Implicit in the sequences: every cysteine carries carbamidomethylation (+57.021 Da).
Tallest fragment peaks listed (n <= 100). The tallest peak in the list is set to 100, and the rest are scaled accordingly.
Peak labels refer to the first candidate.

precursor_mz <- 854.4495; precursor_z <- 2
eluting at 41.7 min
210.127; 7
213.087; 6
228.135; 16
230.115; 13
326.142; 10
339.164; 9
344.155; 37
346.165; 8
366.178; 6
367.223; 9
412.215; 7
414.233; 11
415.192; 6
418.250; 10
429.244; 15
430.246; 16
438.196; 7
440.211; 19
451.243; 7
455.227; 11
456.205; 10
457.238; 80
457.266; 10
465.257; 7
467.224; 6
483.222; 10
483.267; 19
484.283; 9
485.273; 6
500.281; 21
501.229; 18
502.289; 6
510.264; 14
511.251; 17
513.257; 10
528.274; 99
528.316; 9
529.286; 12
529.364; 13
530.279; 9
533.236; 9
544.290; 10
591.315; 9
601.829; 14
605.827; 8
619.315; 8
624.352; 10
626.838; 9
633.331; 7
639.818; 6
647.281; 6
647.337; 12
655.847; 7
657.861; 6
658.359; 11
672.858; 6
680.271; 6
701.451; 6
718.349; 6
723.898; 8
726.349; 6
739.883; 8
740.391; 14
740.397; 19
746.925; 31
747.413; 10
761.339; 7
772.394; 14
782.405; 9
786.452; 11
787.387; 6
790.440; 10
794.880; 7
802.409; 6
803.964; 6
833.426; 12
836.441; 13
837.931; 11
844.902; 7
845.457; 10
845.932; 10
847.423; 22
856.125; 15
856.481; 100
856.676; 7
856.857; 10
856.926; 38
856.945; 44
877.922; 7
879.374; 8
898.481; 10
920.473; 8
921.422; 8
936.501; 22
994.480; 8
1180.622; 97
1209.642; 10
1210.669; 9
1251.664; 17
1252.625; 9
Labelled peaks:
- 936.501: y8
- 1180.622: y10 +PF
- 1251.664: y11 +A
- 230.115: b2 +TQ
- 344.155: b3 +N
- 457.238: b4 +L
- 528.274: b5 +A
- 772.394: b7 +PF
- 213.087: b2-NH3
- 326.142: b3-H2O
- 440.211: b4-NH3
- 510.264: b5-H2O
- 511.251: b5-NH3
- 429.244: a4
- 500.281: a5
- 845.932: precursor-NH3++
Assignment: TQNLAPFFSEEALIK
Match probability: 0.90
Mods: none | Molecular formula: C79H122N18O24 | Explained intensity: 34% | Backbone bonds with an ion: 5 of 14 | From protein: Adenylosuccinate lyase (purB, A0A1G5I344) | Order not shown by the fragments: T1-Q2, P6-F7, F8-K15

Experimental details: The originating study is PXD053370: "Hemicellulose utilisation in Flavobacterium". Organism of origin: Flavobacterium sp. F52. Sample conditions: strain: DSM2064 (UW101); material: whole cells; medium: minimal A medium with glucose. Cleaved with trypsin. Run on Orbitrap Fusion.